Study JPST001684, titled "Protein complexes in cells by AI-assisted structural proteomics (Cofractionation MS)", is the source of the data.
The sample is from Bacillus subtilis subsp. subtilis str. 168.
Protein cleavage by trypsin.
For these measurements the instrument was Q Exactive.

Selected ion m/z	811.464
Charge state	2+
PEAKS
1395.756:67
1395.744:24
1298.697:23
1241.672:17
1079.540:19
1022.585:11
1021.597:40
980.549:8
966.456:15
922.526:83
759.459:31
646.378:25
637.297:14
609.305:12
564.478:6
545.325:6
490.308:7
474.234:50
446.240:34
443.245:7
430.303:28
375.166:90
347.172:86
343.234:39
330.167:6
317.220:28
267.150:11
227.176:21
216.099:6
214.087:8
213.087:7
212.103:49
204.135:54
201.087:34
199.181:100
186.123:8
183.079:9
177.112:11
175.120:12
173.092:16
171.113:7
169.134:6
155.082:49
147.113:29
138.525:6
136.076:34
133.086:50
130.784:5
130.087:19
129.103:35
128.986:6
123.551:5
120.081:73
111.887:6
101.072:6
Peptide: ILPGGYVYLTDILGK (99%)
Chemical formula: C78H124N16O21; Theoretical neutral mass: 1620.9127 Da; Intensity explained: 63%; Bonds covered: 12 of 14; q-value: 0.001; Source protein: Purine biosynthesis transcriptional repressor PurR (purR, P37551); Location: 97-111; Residues whose order the peaks leave open: G5-Y6
Ion assignments:
- y1, 147.11
- y2, 204.14
- y3, 317.22
- y4, 430.30
- y5, 545.33
- y6, 646.38
- y7, 759.46
- y8, 922.53
- y9, 1021.60
- y11, 1241.67
- y12, 1298.70
- y13, 1395.76
- b2, 227.18
- y1-H2O, 129.10
- y1-NH3, 130.09
- y2-H2O, 186.12
- a2, 199.18
- PG internal, 155.08
- LG internal, 171.11
- PGG internal, 212.10
- LTD internal, 330.17
- PGGY internal, 375.17
- PGGYV internal, 474.23
- PGGYVY internal, 637.30
- immonium Y, 136.08